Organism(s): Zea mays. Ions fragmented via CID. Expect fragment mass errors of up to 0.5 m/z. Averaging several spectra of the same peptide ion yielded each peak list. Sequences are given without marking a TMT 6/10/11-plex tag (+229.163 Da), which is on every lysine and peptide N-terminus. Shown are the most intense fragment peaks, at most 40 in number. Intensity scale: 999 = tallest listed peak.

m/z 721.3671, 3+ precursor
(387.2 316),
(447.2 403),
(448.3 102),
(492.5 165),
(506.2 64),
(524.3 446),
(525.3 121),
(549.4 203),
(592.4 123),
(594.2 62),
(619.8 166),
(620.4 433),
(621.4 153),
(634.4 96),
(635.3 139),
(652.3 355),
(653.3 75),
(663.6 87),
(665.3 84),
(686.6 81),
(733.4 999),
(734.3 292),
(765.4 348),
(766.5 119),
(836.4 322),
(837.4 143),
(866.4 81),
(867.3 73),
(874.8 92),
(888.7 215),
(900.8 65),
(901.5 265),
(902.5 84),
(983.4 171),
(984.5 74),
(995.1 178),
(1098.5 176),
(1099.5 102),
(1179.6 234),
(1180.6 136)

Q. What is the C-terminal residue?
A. Residue: arginine (R).

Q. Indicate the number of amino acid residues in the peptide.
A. 17 residues in total.

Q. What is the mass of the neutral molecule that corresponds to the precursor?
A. 2161.079 Da, where the mass equals 3 times (m/z − 1.00728).

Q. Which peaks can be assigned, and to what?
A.
387.2	y3
524.3	y4
652.3	y5
765.4	y6
836.4	y7
983.4	y8
492.5	y8²⁺
1098.5	y9
549.4	b3
620.4	b4
733.4	b5
901.5	b7
1179.6	b9
888.7	b14²⁺
506.2	y4-H2O
634.4	y5-H2O
635.3	y5-NH3
592.4	a4
525.3	y4+i
621.4	b4+i
653.3	y5+i
734.3	b5+i
766.5	y6+i
837.4	y7+i
902.5	b7+i
984.5	y8+i
1099.5	y9+i
1180.6	b9+i

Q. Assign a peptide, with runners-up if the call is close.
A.
1. DFGALPAYDFALQHPDR | 0.99

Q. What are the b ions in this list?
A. b3, b4, b5, b7, b9 and b14.

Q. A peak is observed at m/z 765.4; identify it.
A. The annotation at m/z 765.4 is y6, which stands for the last 6 residues (LQHPDR), charge 1+.

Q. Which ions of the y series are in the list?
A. y3, y4, y5, y6, y7, y8 and y9.